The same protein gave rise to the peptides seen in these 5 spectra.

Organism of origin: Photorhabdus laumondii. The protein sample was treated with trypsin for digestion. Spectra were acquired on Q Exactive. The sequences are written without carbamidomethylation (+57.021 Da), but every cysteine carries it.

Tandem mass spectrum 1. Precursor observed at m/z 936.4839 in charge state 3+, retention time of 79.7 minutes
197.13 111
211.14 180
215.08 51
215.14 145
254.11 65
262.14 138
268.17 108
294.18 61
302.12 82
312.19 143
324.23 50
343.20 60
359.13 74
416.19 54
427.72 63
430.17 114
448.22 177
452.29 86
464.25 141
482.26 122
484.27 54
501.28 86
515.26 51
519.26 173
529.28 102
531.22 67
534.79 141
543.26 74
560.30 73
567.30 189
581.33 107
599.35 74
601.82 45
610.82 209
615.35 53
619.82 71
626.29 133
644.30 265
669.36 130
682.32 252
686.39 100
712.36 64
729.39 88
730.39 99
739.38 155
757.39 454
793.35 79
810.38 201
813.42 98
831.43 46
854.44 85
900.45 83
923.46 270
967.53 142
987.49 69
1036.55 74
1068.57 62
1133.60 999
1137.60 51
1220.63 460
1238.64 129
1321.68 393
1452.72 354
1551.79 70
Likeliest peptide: ITAGWDIPLTSTVMTSPIIQYAWDK, very strong
Peak assignments: b2-H2O at 197.13, int IP at 211.14, b2 at 215.14, y2 at 262.14, b3-H2O at 268.17, int PLT-H2O at 294.18, int WD at 302.12, int PLT at 312.19, int IPL at 324.23, b4 at 343.20, int GWD at 359.13, int TAGW at 416.19, int AGWD at 430.17, y3 at 448.22, int PIIQ at 452.29, a5 at 501.28, y4 at 519.26, b5 at 529.28, y9++ at 567.30, int PLTSTV at 599.35, y10-H2O++ at 601.82, y10++ at 610.82, int PIIQY at 615.35, b6-H2O at 626.29, b6 at 644.30, y5 at 682.32, int PIIQYA at 686.39, a7 at 729.39, b7-H2O at 739.38, b7 at 757.39, y6-NH3 at 793.35, y6 at 810.38, b8 at 854.44, y7 at 923.46, b9 at 967.53, y8 at 1036.55, b10 at 1068.57, y9 at 1133.60, b11-H2O at 1137.60, y10 at 1220.63, b12-H2O at 1238.64, y11 at 1321.68, y12 at 1452.72, y13 at 1551.79

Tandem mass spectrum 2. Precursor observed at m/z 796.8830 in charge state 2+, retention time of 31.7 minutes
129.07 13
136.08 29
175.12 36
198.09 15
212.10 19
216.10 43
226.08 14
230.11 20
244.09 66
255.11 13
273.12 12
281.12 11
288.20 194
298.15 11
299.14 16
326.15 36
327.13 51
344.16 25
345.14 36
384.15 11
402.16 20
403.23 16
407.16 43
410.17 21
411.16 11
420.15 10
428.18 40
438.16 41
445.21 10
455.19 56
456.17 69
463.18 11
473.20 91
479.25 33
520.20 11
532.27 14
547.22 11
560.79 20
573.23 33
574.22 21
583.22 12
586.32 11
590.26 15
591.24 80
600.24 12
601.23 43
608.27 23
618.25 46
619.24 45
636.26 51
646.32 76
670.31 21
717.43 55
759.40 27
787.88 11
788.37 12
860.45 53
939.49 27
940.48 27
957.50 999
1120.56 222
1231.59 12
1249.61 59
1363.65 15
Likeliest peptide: AGTNEYPTINEDIR, very strong
Peak assignments: b2 at 129.07, immonium Y at 136.08, y1 at 175.12, int TN-H2O at 198.09, b3-H2O at 212.10, int TN at 216.10, int NE-H2O at 226.08, b3 at 230.11, int NE at 244.09, int GTN-H2O at 255.11, int GTN at 273.12, y2 at 288.20, b4-H2O at 326.15, b4-NH3 at 327.13, b4 at 344.16, int TNE at 345.14, int GTNE at 402.16, y3 at 403.23, int NEY at 407.16, b5-H2O at 455.19, b5-NH3 at 456.17, b5 at 473.20, y8++ at 479.25, y4 at 532.27, y9++ at 560.79, a6 at 608.27, b6-H2O at 618.25, b6-NH3 at 619.24, b6 at 636.26, y5 at 646.32, int PTINED at 670.31, y6 at 759.40, prec-H2O++ at 787.88, prec-NH3++ at 788.37, y7 at 860.45, y8-H2O at 939.49, y8-NH3 at 940.48, y8 at 957.50, y9 at 1120.56, y10-H2O at 1231.59, y10 at 1249.61, y11 at 1363.65

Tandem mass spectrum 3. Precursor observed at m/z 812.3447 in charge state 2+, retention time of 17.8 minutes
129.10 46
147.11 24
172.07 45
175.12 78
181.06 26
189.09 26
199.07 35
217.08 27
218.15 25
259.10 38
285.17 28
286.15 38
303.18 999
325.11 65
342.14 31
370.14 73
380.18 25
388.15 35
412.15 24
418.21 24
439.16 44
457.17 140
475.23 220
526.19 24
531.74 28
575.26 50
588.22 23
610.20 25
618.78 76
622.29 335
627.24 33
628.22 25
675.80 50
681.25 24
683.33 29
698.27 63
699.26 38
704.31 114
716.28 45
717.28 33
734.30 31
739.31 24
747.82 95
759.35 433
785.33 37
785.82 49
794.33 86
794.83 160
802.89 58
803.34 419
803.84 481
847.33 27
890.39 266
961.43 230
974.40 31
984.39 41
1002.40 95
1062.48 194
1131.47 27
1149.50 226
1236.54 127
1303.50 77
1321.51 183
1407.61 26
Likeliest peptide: ESGNSSTAMHFGDQR, very strong
Peak assignments: int GN at 172.07, y1 at 175.12, a2 at 189.09, b2-H2O at 199.07, b2 at 217.08, int SGN at 259.10, y2-H2O at 285.17, y2-NH3 at 286.15, y2 at 303.18, b4-H2O at 370.14, b4 at 388.15, y3 at 418.21, b5-H2O at 457.17, y4 at 475.23, y9++ at 531.74, y10++ at 575.26, y11++ at 618.78, y5 at 622.29, y12++ at 675.80, y13++ at 704.31, b8-H2O at 716.28, b8-NH3 at 717.28, b8 at 734.30, y14-NH3++ at 739.31, y14++ at 747.82, y6 at 759.35, prec-H2O++ at 803.34, prec-NH3++ at 803.84, b9-H2O at 847.33, y7 at 890.39, y8 at 961.43, a10 at 974.40, b10-H2O at 984.39, b10 at 1002.40, y9 at 1062.48, y11 at 1236.54, b13-H2O at 1303.50, b13 at 1321.51, y13 at 1407.61

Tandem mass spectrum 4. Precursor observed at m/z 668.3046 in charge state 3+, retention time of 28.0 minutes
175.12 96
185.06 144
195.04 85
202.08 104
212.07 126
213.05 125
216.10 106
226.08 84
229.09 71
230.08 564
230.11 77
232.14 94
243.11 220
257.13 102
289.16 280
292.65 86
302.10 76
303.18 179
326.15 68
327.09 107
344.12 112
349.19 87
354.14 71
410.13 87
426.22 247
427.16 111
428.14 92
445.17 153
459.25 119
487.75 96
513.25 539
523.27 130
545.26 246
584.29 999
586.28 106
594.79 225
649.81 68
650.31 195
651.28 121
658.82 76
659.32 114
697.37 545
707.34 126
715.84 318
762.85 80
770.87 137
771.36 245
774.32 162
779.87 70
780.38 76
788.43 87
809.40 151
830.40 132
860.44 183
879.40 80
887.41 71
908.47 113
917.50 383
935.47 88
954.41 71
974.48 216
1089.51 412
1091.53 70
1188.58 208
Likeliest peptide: DNNTQNQVDNYLASHGGR, very strong
Peak assignments: y1 at 175.12, a2 at 202.08, b2-H2O at 212.07, b2-NH3 at 213.05, int NT at 216.10, int NN at 229.09, b2 at 230.08, int TQ at 230.11, y2 at 232.14, int QN at 243.11, y5++ at 257.13, y3 at 289.16, y6++ at 292.65, b3-NH3 at 327.09, b3 at 344.12, y7++ at 349.19, y4 at 426.22, b4-H2O at 427.16, b4-NH3 at 428.14, b4 at 445.17, y9++ at 487.75, y5 at 513.25, y10++ at 545.26, y6 at 584.29, y11-NH3++ at 586.28, y11++ at 594.79, y12-H2O++ at 649.81, y12-NH3++ at 650.31, y12++ at 658.82, y12++ isotope at 659.32, y7 at 697.37, y13-NH3++ at 707.34, y13++ at 715.84, y14-H2O++ at 770.87, y14-NH3++ at 771.36, y14++ at 779.87, y14++ isotope at 780.38, y15++ at 830.40, y8 at 860.44, y16++ at 887.41, y9 at 974.48, y10 at 1089.51, y11 at 1188.58

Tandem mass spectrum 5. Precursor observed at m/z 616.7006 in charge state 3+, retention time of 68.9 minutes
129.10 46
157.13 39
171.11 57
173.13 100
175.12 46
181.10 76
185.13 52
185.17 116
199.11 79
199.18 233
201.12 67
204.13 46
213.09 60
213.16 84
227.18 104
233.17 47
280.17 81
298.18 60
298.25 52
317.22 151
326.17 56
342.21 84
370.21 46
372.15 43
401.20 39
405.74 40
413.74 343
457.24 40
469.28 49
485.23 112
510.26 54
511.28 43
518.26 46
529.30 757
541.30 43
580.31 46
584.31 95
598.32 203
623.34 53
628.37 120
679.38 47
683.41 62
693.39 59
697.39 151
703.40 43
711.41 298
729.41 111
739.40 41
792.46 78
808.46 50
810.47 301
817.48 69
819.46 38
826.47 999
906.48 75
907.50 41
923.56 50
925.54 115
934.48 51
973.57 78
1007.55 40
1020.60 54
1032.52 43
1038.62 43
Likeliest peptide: LLDAGAGIVIVPTVPDLGK, very strong
Peak assignments: y1-H2O at 129.10, int GI at 171.11, int TV-CO at 173.13, int PT-H2O at 181.10, int IV-CO at 185.17, int PT at 199.11, a2 at 199.18, int TV at 201.12, y2 at 204.13, int PD at 213.09, int IV at 213.16, b2 at 227.18, int VPT-H2O at 280.17, int VPT at 298.18, y3 at 317.22, int PDL at 326.17, y8++ at 413.74, int PTVPD at 510.26, y5 at 529.30, b6 at 541.30, b7-H2O at 580.31, b7 at 598.32, int PTVPDL at 623.34, y6 at 628.37, a8 at 683.41, b8-H2O at 693.39, b8 at 711.41, y7 at 729.41, b9-H2O at 792.46, y8-H2O at 808.46, b9 at 810.47, y8 at 826.47, b10 at 923.56, y9 at 925.54, y10 at 1038.62

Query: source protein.
Autotransporter domain-containing protein (GPY51_04790, A0A6L9JJC8).

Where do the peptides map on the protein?
DNNTQNQVDNYLASHGGR (90-107), LLDAGAGIVIVPTVPDLGK (149-167), AGTNEYPTINEDIR (201-214), ITAGWDIPLTSTVMTSPIIQYAWDK (500-524), ESGNSSTAMHFGDQR (532-546).

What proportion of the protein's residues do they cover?
They cover 91 of 649 residues (14%).